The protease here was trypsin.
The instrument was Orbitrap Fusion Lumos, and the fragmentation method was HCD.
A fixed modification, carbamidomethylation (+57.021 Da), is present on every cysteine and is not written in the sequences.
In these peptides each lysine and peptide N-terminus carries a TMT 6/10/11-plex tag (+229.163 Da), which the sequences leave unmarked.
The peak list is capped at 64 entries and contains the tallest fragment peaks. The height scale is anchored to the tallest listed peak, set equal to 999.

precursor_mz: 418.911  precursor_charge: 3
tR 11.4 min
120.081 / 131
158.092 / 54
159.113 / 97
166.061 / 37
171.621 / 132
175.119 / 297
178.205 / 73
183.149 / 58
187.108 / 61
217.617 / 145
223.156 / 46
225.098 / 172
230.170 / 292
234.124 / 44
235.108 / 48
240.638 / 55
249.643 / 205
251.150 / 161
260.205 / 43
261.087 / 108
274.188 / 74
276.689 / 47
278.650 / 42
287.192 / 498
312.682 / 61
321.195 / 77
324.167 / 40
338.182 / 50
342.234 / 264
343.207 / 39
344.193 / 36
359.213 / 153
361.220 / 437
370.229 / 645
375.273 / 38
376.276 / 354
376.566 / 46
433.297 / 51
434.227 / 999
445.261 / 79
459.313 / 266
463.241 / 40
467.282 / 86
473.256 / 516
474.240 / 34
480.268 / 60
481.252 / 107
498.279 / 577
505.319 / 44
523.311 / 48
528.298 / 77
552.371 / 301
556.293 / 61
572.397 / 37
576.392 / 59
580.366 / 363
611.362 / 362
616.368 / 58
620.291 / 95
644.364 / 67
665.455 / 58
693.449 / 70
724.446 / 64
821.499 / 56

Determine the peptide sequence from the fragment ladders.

The precursor is at m/z 418.911, its charge is 3+, and its neutral mass is 1253.711 Da.

y series, reading in from the C-terminus, initial value water plus a proton (19.018):
y1 175.119: +156.101 = R
y2 274.188: +99.069 = V
y3 361.220: +87.032 = S
y4 498.279: +137.059 = H
y5 611.362: +113.083 = L/I
y6 724.446: +113.084 = L/I
y7 821.499: +97.053 = P
Final y -> MH+: 433.22 = a gap that could be G + M(+15.99), after taking off the terminal +229.16

b fragments, read from the N-terminus, starting with one proton (1.007):
b1 287.192: +286.185 = G with the terminal +229.16
b2 434.227: +147.035 = M(+15.99)
b4 644.364: +210.137 = a gap that could be L/I + P

Peptide matched to the spectrum: GM[Oxidation]PLLHSVR, computed mass 1253.712 Da. These steps cannot tell L from I.

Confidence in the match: 0.99
Ion assignments:
ion	m/z
y1	175.119
y2	274.188
y3	361.220
y4	498.279
y4^2+	249.643
y5	611.362
y6	724.446
y7	821.499
b1	287.192
b2	434.227
b4	644.364
y1-NH3	158.092
y3-H2O	343.207
y3-NH3	344.193
y4-H2O	480.268
y4-NH3	481.252
y4-H2O^2+	240.638
b2-CH4SO	370.229
b3-CH4SO	467.282
b4-CH4SO	580.366
b5-CH4SO	693.449
a4	616.368
int(SV-CO)	159.113
int(SV)	187.108
int(LH-CO)	223.156
int(HS)	225.098
int(LH)	251.150
int(HSV)	324.167
int(LHS)	338.182
tag ion	230.170